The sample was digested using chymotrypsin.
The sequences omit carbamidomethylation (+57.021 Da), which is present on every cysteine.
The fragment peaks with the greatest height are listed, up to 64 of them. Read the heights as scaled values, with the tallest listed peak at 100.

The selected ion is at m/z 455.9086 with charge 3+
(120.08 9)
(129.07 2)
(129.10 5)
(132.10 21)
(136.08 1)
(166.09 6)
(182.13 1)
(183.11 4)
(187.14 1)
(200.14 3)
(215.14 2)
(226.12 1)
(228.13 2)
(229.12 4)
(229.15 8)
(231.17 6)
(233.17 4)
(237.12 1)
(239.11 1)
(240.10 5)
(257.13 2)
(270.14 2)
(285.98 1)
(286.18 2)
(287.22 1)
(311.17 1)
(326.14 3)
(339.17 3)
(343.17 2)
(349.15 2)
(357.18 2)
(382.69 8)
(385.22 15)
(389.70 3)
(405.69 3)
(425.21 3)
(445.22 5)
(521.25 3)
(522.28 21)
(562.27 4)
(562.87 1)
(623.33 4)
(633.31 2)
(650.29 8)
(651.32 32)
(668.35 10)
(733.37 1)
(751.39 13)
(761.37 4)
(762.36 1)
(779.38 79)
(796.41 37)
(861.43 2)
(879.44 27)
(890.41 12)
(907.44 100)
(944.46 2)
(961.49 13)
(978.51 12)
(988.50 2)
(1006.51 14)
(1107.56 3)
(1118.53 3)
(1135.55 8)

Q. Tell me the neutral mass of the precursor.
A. Multiplying (m/z − 1.00728) by 3 gives a neutral mass of 1364.704 Da.

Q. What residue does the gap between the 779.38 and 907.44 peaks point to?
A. Between the peaks lies a gap of 128.06, matching glutamine (Q), for which the residue mass is 128.06.

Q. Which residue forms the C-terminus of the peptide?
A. Leucine or isoleucine, L/I.

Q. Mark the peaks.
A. 132.10 = y1 +L, 231.17 = y2 +V, 385.22 = b3 +RLD, 522.28 = b4 +H, 651.32 = b5 +E, 779.38 = b6 +Q, 907.44 = b7 +Q, 1006.51 = b8 +V, 1135.55 = b9 +E, 633.31 = b5-H2O, 761.37 = b6-H2O, 762.36 = b6-NH3, 890.41 = b7-NH3, 445.22 = b7-H2O^2, 988.50 = b8-H2O, 1118.53 = b9-NH3, 623.33 = a5, 751.39 = a6, 879.44 = a7, 978.51 = a8, 1107.56 = a9, 200.14 = QV-CO internal, 228.13 = QV internal, 229.12 = LD internal, 257.13 = QQ internal, 339.17 = QVE-H2O internal, 357.18 = QVE internal

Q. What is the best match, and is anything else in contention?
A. RLDHEQQVEVL, probability 99%

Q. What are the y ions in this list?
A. y1 and y2.

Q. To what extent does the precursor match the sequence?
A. Calculation gives m/z 455.9089, hence an error of -0.6 ppm.

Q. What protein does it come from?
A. Probable methylmalonyl-CoA mutase, mitochondrial (mmcm-1, Q23381), residues 485 to 495.